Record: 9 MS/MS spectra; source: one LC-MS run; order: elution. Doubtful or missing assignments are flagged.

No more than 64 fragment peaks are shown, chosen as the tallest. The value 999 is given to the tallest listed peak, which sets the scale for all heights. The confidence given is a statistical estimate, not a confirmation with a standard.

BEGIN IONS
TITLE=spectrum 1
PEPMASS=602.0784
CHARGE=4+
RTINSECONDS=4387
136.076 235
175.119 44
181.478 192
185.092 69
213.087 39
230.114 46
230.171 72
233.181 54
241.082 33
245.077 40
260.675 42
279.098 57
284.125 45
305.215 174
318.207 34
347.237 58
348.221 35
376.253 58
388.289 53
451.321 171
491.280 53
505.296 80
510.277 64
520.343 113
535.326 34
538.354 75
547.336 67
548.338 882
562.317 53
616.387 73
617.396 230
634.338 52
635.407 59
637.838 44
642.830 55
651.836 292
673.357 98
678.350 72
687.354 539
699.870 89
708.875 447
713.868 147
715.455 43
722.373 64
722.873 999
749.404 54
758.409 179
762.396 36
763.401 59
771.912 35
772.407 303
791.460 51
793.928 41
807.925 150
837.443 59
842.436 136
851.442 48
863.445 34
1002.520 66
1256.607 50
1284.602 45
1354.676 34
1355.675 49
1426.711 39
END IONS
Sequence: (+304.21)-GEATAERPGEAAVAS(-18.01)SPSK(+304.21) 0.55 / (+304.21)-GEATAERPGEAAVASS(-18.01)PSK(+304.21) 0.35
Measured neutral mass: 2404.284 Da
Fragment annotation (first sequence): 451.321 is y1; 538.354 is y2; 635.407 is y3; 318.207 is y3 2+; 791.460 is y5; 491.280 is b2; 562.317 is b3; 863.445 is b6; 510.277 is b7 2+; 651.836 is b10 2+; 687.354 is b11 2+; 722.873 is b12 2+; 772.407 is b13 2+; 807.925 is b14 2+; 842.436 is b15 2+; 520.343 is y2-H2O; 260.675 is y2-H2O 2+; 617.396 is y3-H2O; 1002.520 is b7-NH3; 642.830 is b10-H2O 2+; 678.350 is b11-H2O 2+; 713.868 is b12-H2O 2+; 763.401 is b13-H2O 2+; 185.092 is internal-SP; 284.125 is internal-PGE; 305.215 is whole tag

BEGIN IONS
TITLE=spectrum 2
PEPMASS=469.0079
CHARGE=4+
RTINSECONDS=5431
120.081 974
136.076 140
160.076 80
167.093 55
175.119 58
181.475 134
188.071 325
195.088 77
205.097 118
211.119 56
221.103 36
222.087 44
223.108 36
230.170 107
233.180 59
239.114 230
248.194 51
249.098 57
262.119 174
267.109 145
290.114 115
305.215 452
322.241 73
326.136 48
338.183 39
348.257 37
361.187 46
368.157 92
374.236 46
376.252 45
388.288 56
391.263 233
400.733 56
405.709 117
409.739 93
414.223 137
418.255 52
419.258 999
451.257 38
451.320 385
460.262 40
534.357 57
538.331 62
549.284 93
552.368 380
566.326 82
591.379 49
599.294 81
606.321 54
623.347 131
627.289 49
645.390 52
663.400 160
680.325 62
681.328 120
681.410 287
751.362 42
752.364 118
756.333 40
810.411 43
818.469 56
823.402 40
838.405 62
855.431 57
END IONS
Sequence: (+304.21)-NFGS(-18.01)YVTHETK(+304.21) 0.75 / (+304.21)-NFGSYVT(-18.01)HETK(+304.21) 0.10
Measured neutral mass: 1872.002 Da
Fragment annotation (first sequence): 451.320 is y1; 552.368 is y2; 681.410 is y3; 818.469 is y4; 409.739 is y4 2+; 460.262 is y5 2+; 419.258 is b1; 566.326 is b2; 623.347 is b3; 855.431 is b5; 534.357 is y2-H2O; 663.400 is y3-H2O; 400.733 is y4-H2O 2+; 451.257 is y5-H2O 2+; 606.321 is b3-NH3; 838.405 is b5-NH3; 391.263 is a1; 538.331 is a2; 205.097 is internal-FG; 211.119 is internal-TH-CO; 221.103 is internal-TH-H2O; 239.114 is internal-TH; 249.098 is internal-HE-H2O; 267.109 is internal-HE; 290.114 is internal-GS(-18.01)Y; 338.183 is internal-VTH; 368.157 is internal-THE; 120.081 is immonium F; 136.076 is immonium Y; 305.215 is whole tag

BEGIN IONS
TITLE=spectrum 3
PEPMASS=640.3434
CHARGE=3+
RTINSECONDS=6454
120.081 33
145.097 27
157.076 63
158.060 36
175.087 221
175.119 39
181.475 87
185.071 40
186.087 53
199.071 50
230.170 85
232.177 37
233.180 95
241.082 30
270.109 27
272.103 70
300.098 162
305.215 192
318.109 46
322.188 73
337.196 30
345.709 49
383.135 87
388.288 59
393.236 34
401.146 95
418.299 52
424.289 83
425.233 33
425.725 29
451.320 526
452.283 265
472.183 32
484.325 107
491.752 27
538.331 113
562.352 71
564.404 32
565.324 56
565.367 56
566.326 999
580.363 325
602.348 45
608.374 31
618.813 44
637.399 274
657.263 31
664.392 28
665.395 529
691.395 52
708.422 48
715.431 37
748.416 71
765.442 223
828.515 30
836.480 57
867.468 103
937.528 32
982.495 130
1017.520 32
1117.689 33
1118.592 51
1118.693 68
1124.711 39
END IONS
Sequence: (+304.21)-FNVW(+15.99)DTAGQEK(+304.21) 0.90
Modified residues: a TMTpro tag on the N-terminus, oxidation on W4 and a TMTpro tag on K11; Measured neutral mass: 1918.008 Da
Fragment annotation: 451.320 is y1; 580.363 is y2; 708.422 is y3; 765.442 is y4; 836.480 is y5; 937.528 is y6; 452.283 is b1; 566.326 is b2; 665.395 is b3; 867.468 is b4; 982.495 is b5; 562.352 is y2-H2O; 691.395 is y3-NH3; 345.709 is y3-H2O 2+; 748.416 is y4-NH3; 618.813 is y8-H2O 2+; 424.289 is a1; 538.331 is a2; 637.399 is a3; 186.087 is internal-GQ; 318.109 is internal-W(+15.99)D; 120.081 is immonium F; 305.215 is whole tag

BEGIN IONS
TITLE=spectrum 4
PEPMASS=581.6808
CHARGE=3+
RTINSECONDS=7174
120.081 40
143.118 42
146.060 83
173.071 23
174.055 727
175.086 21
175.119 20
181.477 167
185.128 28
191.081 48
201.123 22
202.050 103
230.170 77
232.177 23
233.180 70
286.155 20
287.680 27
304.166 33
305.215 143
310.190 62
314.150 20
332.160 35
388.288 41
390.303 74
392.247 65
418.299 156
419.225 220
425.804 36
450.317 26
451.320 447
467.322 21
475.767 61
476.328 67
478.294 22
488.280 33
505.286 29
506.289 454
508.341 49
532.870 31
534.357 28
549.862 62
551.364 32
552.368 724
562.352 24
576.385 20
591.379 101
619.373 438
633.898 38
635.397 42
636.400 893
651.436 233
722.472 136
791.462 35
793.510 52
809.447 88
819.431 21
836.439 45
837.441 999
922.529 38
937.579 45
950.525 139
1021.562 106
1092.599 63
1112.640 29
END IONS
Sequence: (+304.21)-SNIW(+31.99)LAAVTK(+304.21) 0.90
Modified residues: a TMTpro tag on the N-terminus, dioxidation on W4 and a TMTpro tag on K10; Measured neutral mass: 1742.021 Da
Fragment annotation: 451.320 is y1; 552.368 is y2; 651.436 is y3; 722.472 is y4; 793.510 is y5; 392.247 is b1; 506.289 is b2; 619.373 is b3; 837.441 is b4; 950.525 is b5; 1021.562 is b6; 1092.599 is b7; 534.357 is y2-H2O; 488.280 is b2-H2O; 819.431 is b4-H2O; 478.294 is a2; 591.379 is a3; 809.447 is a4; 922.529 is a5; 185.128 is internal-LA; 201.123 is internal-VT; 304.166 is internal-IW(+31.99)-CO; 332.160 is internal-IW(+31.99); 305.215 is whole tag

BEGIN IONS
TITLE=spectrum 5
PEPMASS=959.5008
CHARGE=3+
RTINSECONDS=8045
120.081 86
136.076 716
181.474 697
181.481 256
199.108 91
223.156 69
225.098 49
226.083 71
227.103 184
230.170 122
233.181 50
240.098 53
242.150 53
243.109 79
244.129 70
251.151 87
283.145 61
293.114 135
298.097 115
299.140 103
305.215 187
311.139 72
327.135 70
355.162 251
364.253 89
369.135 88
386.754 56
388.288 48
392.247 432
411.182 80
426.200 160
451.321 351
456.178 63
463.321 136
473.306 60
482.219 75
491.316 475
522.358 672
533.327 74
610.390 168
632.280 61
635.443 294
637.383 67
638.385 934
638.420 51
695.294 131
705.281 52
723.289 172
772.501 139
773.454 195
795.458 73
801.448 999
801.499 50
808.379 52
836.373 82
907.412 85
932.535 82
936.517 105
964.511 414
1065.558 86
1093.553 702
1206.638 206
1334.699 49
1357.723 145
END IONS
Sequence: (+304.21)-SVFYYEIQNAPEQAC(+57.02)HLAK(+304.21) 0.99
Modified residues: a TMTpro tag on the N-terminus, carbamidomethylation on C15 and a TMTpro tag on K19; Measured neutral mass: 2875.481 Da; Specificity: one end was not made by the enzyme
Fragment annotation: 451.321 is y1; 522.358 is y2; 635.443 is y3; 772.501 is y4; 386.754 is y4 2+; 932.535 is y5; 1357.723 is y9; 392.247 is b1; 491.316 is b2; 638.385 is b3; 801.448 is b4; 964.511 is b5; 1093.553 is b6; 1206.638 is b7; 1334.699 is b8; 473.306 is b2-H2O; 364.253 is a1; 463.321 is a2; 610.390 is a3; 773.454 is a4; 936.517 is a5; 1065.558 is a6; 199.108 is internal-PE-CO; 223.156 is internal-HL-CO; 227.103 is internal-PE; 242.150 is internal-IQ; 243.109 is internal-QN; 251.151 is internal-HL; 283.145 is internal-FY-CO; 293.114 is internal-YE; 298.097 is internal-C(+57.02)H; 299.140 is internal-YY-CO; 311.139 is internal-FY; 327.135 is internal-YY; 355.162 is internal-PEQ; 369.135 is internal-AC(+57.02)H; 411.182 is internal-C(+57.02)HL; 426.200 is internal-APEQ; 456.178 is internal-YYE; 482.219 is internal-AC(+57.02)HL; 723.289 is internal-PEQAC(+57.02)H; 120.081 is immonium F; 136.076 is immonium Y; 305.215 is whole tag

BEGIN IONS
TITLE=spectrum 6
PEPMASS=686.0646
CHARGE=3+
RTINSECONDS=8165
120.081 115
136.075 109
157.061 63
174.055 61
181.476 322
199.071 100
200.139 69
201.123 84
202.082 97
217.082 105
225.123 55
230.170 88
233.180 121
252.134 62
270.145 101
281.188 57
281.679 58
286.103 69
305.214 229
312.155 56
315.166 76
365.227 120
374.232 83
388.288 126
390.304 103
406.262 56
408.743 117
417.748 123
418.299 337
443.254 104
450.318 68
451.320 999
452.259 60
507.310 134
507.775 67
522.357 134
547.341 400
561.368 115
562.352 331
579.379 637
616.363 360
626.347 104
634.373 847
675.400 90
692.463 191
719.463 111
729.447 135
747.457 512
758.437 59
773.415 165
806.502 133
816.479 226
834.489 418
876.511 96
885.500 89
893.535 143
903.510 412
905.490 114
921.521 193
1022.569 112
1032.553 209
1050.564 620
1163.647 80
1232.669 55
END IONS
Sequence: (+304.21)-IESLSSQ(+0.98)LSNLQK(+304.21) 0.99
Modified residues: a TMTpro tag on the N-terminus, deamidation on Q7 and a TMTpro tag on K13; Measured neutral mass: 2055.172 Da
Fragment annotation: 451.320 is y1; 579.379 is y2; 692.463 is y3; 806.502 is y4; 893.535 is y5; 418.299 is b1; 547.341 is b2; 634.373 is b3; 747.457 is b4; 834.489 is b5; 921.521 is b6; 1050.564 is b7; 1163.647 is b8; 561.368 is y2-H2O; 562.352 is y2-NH3; 281.679 is y2-NH3 2+; 876.511 is y5-NH3; 616.363 is b3-H2O; 729.447 is b4-H2O; 816.479 is b5-H2O; 903.510 is b6-H2O; 1032.553 is b7-H2O; 1232.669 is b9-H2O; 390.304 is a1; 719.463 is a4; 1022.569 is a7; 199.071 is internal-ES-H2O; 201.123 is internal-SL; 202.082 is internal-SN; 217.082 is internal-ES; 315.166 is internal-LSN; 305.214 is whole tag

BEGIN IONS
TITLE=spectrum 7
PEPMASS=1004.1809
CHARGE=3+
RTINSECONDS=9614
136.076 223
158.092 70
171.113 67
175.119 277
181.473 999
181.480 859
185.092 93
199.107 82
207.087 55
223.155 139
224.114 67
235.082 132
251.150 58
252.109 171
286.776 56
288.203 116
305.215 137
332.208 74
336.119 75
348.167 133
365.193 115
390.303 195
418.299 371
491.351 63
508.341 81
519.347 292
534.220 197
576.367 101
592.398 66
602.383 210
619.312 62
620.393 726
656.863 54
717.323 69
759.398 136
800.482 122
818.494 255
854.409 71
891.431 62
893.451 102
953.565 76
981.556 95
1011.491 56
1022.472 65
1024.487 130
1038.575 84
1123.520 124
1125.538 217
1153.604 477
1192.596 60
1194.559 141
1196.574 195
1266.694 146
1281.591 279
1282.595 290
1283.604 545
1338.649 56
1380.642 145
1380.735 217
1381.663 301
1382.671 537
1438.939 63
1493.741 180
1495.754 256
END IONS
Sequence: (+304.21)-LTTPTYGDLNHLVSAT(-18.01)M(+15.99)SGVTTC(+57.02)LR 0.45 / (+304.21)-LTTPTYGDLNHLVSATM(+15.99)S(-18.01)GVTTC(+57.02)LR 0.15 / (+304.21)-LTTPTYGDLNHLVSATM(+15.99)SGVT(-18.01)TC(+57.02)LR 0.15 / (+304.21)-LTTPTYGDLNHLVSATM(+15.99)SGVTT(-18.01)C(+57.02)LR 0.15
Measured neutral mass: 3009.521 Da
Fragment annotation (first sequence): 175.119 is y1; 288.203 is y2; 893.451 is y8; 1123.520 is y10; 1194.559 is y11; 1281.591 is y12; 1493.741 is y14; 418.299 is b1; 519.347 is b2; 620.393 is b3; 818.494 is b5; 981.556 is b6; 1038.575 is b7; 1153.604 is b8; 1266.694 is b9; 1380.735 is b10; 759.398 is b11 2+; 158.092 is y1-NH3; 1022.472 is y9-H2O; 602.383 is b3-H2O; 800.482 is b5-H2O; 390.303 is a1; 491.351 is a2; 592.398 is a3; 953.565 is a6; 171.113 is internal-TP-CO; 199.107 is internal-TP; 223.155 is internal-HL-CO; 224.114 is internal-NH-CO; 251.150 is internal-HL; 252.109 is internal-NH; 336.119 is internal-YGD; 365.193 is internal-LNH; 534.220 is internal-PTYGD; 136.076 is immonium Y; 305.215 is whole tag; 1282.595 is y12 13C

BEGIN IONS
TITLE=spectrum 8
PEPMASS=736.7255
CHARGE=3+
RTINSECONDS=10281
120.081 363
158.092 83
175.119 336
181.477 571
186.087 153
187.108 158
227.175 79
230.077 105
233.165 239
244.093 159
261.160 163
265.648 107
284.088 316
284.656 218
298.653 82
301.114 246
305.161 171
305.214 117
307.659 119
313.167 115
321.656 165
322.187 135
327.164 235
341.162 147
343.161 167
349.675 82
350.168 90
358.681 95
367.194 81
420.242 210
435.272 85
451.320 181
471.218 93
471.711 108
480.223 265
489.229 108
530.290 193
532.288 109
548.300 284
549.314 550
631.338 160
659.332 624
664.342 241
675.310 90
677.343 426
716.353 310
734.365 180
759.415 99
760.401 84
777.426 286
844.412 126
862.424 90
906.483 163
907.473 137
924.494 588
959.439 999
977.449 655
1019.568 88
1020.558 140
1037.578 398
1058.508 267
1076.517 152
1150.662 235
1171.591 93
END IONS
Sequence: no reliable match
Measured neutral mass: 2207.155 Da

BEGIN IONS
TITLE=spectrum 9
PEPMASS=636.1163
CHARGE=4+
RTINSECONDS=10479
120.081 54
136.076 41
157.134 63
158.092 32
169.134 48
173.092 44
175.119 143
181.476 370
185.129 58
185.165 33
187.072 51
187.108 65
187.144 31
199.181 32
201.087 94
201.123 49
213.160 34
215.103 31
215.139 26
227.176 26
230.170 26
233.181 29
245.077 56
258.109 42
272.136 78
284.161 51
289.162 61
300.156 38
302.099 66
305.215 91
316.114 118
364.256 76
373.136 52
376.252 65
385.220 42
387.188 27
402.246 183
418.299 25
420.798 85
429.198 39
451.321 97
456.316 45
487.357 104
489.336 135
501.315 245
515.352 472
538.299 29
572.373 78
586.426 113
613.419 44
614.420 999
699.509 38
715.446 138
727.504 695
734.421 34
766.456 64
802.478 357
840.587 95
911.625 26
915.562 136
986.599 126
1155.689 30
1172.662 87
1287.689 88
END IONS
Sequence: (+304.21)-PLVIIAEDVDGEALSTLVLNR 0.99
Modified residues: a TMTpro tag on the N-terminus; Measured neutral mass: 2540.436 Da
Fragment annotation: 175.119 is y1; 289.162 is y2; 402.246 is y3; 501.315 is y4; 715.446 is y6; 802.478 is y7; 915.562 is y8; 986.599 is y9; 1172.662 is y11; 1287.689 is y12; 515.352 is b2; 614.420 is b3; 727.504 is b4; 840.587 is b5; 911.625 is b6; 1155.689 is b8; 158.092 is y1-NH3; 272.136 is y2-NH3; 385.220 is y3-NH3; 487.357 is a2; 586.426 is a3; 699.509 is a4; 157.134 is internal-IA-CO; 173.092 is internal-AE-CO; 185.129 is internal-IA; 185.165 is internal-LV-CO; 187.072 is internal-GE; 187.108 is internal-DV-CO; 187.144 is internal-TL-CO; 199.181 is internal-II-CO; 201.087 is internal-AE; 201.123 is internal-LS; 213.160 is internal-LV; 215.103 is internal-DV; 215.139 is internal-TL; 227.176 is internal-II; 245.077 is internal-ED; 258.109 is internal-GEA; 302.099 is internal-DGE; 316.114 is internal-AED; 373.136 is internal-DGEA; 429.198 is internal-IAED; 305.215 is whole tag

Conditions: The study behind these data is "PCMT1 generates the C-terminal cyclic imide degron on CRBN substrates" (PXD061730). The study covers Homo sapiens and Mus musculus. Experimental condition: run type: fraction series; material: hippocampus; tmt channels: wild type and Crbn knockout mice (4 each); fraction: 14. The proteins had been digested by trypsin. Peptides were fragmented with HCD and the spectra were recorded on Orbitrap Eclipse.